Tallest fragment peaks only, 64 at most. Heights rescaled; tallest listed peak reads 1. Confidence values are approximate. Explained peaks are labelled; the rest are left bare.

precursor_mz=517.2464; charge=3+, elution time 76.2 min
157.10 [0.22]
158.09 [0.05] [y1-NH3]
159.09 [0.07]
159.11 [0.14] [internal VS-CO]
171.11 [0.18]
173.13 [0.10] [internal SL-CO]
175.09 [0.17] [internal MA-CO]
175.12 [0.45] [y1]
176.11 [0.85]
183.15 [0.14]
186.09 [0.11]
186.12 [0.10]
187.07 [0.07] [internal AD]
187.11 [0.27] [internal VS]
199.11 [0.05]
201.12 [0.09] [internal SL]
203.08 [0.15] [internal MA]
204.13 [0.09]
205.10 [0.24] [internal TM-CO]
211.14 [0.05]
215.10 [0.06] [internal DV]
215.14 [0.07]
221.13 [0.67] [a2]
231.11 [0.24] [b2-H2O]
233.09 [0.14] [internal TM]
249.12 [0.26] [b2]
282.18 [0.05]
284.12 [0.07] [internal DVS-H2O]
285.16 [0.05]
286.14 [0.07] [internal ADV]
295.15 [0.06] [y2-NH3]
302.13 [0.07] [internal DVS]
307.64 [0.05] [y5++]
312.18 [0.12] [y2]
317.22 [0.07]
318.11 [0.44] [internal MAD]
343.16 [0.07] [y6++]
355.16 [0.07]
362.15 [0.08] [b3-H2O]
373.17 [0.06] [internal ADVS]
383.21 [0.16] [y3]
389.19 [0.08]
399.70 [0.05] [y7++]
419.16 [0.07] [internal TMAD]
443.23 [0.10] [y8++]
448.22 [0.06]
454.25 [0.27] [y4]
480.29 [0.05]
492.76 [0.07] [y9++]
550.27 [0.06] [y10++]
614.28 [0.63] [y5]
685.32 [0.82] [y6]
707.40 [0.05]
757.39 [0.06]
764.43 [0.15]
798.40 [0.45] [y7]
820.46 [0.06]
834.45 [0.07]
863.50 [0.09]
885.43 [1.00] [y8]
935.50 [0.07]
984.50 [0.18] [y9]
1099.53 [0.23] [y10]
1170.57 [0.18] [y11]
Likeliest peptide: FTMADVSLAC(+57.02)AAHR
Match confidence: 99%
Competing matches: n/a
PTMs: carbamidomethylation on C10
Error: -0.2 ppm
Explained intensity: 74%
Bonds covered: 12 of 13
Source protein: Glutathione S-transferase (h, Q1LKD5)
Residues: 165-178
Species: Cupriavidus metallidurans

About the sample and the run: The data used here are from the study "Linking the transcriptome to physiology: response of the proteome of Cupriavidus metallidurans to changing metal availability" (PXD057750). Sample organism: Cupriavidus metallidurans CH34. Digest: trypsin. Instrument and fragmentation method: Orbitrap Exploris 480, HCD.